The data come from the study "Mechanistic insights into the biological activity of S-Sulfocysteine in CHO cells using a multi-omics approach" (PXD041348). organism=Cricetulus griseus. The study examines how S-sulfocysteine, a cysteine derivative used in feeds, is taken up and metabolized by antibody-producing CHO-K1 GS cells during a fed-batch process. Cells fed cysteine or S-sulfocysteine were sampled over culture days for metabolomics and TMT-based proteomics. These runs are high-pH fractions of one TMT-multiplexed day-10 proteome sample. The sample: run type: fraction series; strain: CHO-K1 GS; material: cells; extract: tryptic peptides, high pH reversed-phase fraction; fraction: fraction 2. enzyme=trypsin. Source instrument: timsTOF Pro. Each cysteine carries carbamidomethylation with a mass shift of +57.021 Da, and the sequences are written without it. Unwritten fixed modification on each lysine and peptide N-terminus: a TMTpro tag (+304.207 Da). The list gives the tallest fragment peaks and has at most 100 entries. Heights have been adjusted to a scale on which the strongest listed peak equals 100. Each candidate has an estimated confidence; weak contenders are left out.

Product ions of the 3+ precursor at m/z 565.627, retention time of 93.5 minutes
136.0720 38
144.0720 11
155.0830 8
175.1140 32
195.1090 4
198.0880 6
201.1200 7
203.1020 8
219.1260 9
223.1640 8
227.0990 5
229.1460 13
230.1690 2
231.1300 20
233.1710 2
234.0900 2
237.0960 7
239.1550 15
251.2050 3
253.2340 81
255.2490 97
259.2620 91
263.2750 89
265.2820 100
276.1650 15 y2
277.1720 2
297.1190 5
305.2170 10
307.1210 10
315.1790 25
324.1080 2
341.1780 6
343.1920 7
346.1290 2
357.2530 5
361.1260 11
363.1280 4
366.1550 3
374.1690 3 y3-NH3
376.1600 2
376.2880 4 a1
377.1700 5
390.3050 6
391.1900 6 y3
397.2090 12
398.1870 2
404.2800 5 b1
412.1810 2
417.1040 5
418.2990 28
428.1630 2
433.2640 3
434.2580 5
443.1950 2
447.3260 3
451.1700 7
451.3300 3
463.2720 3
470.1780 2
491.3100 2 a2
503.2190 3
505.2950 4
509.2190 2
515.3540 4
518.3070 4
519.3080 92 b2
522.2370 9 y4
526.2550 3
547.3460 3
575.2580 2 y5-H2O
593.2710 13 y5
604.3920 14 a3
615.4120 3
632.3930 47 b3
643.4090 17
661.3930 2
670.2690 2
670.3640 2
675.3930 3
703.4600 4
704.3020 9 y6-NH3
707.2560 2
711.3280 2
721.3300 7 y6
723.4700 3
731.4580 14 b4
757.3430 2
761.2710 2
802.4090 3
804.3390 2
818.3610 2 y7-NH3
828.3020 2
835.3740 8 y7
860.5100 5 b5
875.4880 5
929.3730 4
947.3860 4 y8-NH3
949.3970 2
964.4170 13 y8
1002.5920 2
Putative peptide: VDIVENQAMDTR
Certainty: 99%
Next best: none close
Modified residues: only the fixed ones | Molecular formula: C64[13C]7H120N18[15N]2O25S | Matched intensity: 23%